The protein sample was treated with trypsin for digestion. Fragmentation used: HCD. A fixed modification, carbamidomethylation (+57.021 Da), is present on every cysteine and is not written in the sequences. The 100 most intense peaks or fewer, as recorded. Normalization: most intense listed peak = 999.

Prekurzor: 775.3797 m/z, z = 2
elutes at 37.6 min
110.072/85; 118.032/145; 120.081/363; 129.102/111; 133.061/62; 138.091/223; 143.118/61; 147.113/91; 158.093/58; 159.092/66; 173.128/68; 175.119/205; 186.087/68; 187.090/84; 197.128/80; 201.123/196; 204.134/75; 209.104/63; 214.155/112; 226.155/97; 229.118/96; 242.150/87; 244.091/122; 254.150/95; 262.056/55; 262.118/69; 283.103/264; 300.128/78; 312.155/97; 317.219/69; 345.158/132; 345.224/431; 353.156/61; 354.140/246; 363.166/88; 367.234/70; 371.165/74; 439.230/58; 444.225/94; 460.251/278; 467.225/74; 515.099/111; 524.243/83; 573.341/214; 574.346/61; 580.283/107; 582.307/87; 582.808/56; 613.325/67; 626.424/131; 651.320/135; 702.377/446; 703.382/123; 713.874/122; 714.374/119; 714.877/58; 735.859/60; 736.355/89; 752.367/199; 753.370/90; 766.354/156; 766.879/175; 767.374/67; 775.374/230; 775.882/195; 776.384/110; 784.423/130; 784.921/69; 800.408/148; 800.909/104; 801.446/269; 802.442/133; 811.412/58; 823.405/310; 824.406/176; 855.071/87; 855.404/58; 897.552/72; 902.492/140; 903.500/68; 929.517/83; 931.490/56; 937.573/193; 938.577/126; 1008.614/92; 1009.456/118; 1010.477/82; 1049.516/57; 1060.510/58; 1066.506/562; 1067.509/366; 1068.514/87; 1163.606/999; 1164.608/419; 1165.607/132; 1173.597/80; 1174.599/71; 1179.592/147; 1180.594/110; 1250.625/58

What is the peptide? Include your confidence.
QGNALGWATAGGSGFR (very high)

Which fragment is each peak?
imm(F) 120.081, a2 158.093, imm(W) 159.092, y1 175.119, b2 186.087, ALG internal 242.150, b3-17 283.103, b3 300.128, b4-18 353.156, b4-17 354.140, b4 371.165, b5-17 467.225, b6-17 524.243, y6 580.283, y7 651.320, y8 752.367, y8 M+1 753.370, prec(2+) 775.374, prec(2+) M+1 775.882, prec(2+) M+2 776.384, y9 823.405, y9 M+1 824.406, b11-17 1010.477, y11 1066.506, y11 M+1 1067.509, y11 M+2 1068.514, y12 1179.592, y12 M+1 1180.594, y13 1250.625

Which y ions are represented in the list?
y1, y6, y7, y8, y9, y11, y12 and y13.

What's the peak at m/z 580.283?
Ion y6 is the peak at m/z 580.283: the last 6 residues (GGSGFR), charge 1+.

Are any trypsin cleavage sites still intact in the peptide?
No missed cleavages.